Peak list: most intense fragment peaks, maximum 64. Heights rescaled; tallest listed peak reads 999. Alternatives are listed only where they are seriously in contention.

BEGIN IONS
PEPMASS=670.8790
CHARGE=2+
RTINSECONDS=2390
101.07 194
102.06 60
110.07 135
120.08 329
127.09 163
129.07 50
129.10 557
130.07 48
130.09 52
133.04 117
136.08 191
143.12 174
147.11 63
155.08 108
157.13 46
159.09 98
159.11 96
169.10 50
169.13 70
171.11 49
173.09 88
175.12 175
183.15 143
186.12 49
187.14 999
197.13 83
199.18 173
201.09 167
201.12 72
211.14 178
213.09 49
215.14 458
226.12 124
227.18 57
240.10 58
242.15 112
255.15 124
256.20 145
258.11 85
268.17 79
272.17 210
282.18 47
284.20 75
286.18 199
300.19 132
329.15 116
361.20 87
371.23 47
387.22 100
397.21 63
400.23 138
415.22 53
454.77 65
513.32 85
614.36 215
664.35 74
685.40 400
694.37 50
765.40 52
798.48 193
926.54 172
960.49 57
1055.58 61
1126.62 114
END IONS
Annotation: [(175.12, "y1+"), (272.17, "y2+"), (400.23, "y3+"), (513.32, "y4+"), (614.36, "y5+"), (685.40, "y6+"), (798.48, "y7+"), (926.54, "y8+"), (1055.58, "y9+"), (1126.62, "y10+"), (215.14, "b2+"), (286.18, "b3+"), (415.22, "b4+"), (255.15, "y2-NH3+"), (454.77, "y8-H2O++"), (197.13, "b2-H2O+"), (268.17, "b3-H2O+"), (397.21, "b4-H2O+"), (187.14, "a2+"), (387.22, "a4+"), (155.08, "int. AT-H2O"), (173.09, "int. AT"), (201.09, "int. AE"), (226.12, "int. QP"), (240.10, "int. EQ-H2O"), (242.15, "int. QL"), (258.11, "int. EQ"), (329.15, "int. AEQ"), (101.07, "Imm-Q"), (102.06, "Imm-E")]
Hits:
1. TLAEQLATIQPR 99%
Precursor error: -1.9 ppm
Intensity explained: 57%
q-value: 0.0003
Stretches of unproven order: T1-L2

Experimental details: Derived from Macrostomum lignano. The sample: strain: DV1. Proteolysis: trypsin. Fragmentation by HCD; spectra measured on Q Exactive.